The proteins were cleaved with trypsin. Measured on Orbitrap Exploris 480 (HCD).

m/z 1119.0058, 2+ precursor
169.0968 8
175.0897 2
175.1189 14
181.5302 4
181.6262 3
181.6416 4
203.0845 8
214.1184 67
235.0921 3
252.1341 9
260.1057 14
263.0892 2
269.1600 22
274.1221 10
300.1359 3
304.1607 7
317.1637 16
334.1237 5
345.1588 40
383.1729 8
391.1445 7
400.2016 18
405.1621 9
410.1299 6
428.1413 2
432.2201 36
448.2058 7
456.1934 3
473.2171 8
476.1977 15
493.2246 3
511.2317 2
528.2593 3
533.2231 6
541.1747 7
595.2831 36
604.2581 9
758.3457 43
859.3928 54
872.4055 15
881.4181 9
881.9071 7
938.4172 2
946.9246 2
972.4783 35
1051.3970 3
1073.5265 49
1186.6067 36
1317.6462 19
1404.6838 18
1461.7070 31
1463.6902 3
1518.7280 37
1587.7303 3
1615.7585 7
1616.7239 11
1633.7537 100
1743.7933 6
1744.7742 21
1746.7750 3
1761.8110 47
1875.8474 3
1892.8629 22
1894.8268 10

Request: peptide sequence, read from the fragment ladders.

The precursor sits at m/z 1119.0058 with charge 2+, so the neutral mass is 2235.997 Da.

Reading the y ions from the C-terminus, with water plus a proton (19.018) as the start:
y1 175.1189: +156.1011 = R
y2 304.1607: +129.0418 = E
y ion 432.2201: +128.0594 = possibly Q, or A + G (order not shown)
y ion 595.2831: +163.0630 = Y
y ion 758.3457: +163.0626 = Y
y ion 859.3928: +101.0471 = T
y ion 972.4783: +113.0855 = L/I
y ion 1073.5265: +101.0482 = T
y ion 1186.6067: +113.0802 = L/I
y ion 1317.6462: +131.0395 = M
y ion 1404.6838: +87.0376 = S
y ion 1461.7070: +57.0232 = G
y ion 1518.7280: +57.0210 = G
y ion 1633.7537: +115.0257 = possibly D
y ion 1761.8110: +128.0573 = Q
y ion 1892.8629: +131.0519 = M
Beyond the last y ion, up to the whole peptide (MH+): 344.14 = a stretch of undetermined residues

Starting from a proton (1.007), the b series reads from the N-terminus:
b ion 214.1184: +213.1111 = possibly G + R, or N + V (order not shown)
b ion 345.1588: +131.0404 = M
b ion 476.1977: +131.0389 = M
b ion 604.2581: +128.0604 = Q
b ion 1051.3970: +447.1389 = a stretch of undetermined residues

These singly charged ions give only part of the sequence: [213.1111 Da]MMQ[115.0257 Da]GGSMLTLTYY[128.0594 Da]ER. Any L could be I.

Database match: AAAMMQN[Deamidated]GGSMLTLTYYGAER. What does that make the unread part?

213.1111: AAA, 213.111 by calculation
115.0257: N[Deamidated], 115.027 by calculation
128.0594: GA, 128.059 by calculation
The whole peptide comes to 2235.996 Da, against 2235.997 measured.

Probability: 99%
Interpreted peaks: 175.12 y1, 304.16 y2, 432.22 y4, 595.28 y5, 758.35 y6, 859.39 y7, 972.48 y8, 1073.53 y9, 1186.61 y10, 1317.65 y11, 1404.68 y12, 1461.71 y13, 1518.73 y14, 1633.75 y15, 1761.81 y16, 1892.86 y17, 946.92 y17^2, 214.12 b3, 345.16 b4, 476.20 b5, 604.26 b6, 1051.40 b11, 1616.72 y15-NH3, 1743.79 y16-H2O, 1744.77 y16-NH3, 872.41 y16-H2O^2, 938.42 y17-NH3^2, 317.16 a4, 448.21 a5, 175.09 int(AM-CO), 203.08 int(AM), 235.09 int(MM-CO), 260.11 int(MQ), 263.09 int(MM), 274.12 int(AAM), 334.12 int(AMM), 391.14 int(MMQ), 405.16 int(AAMM)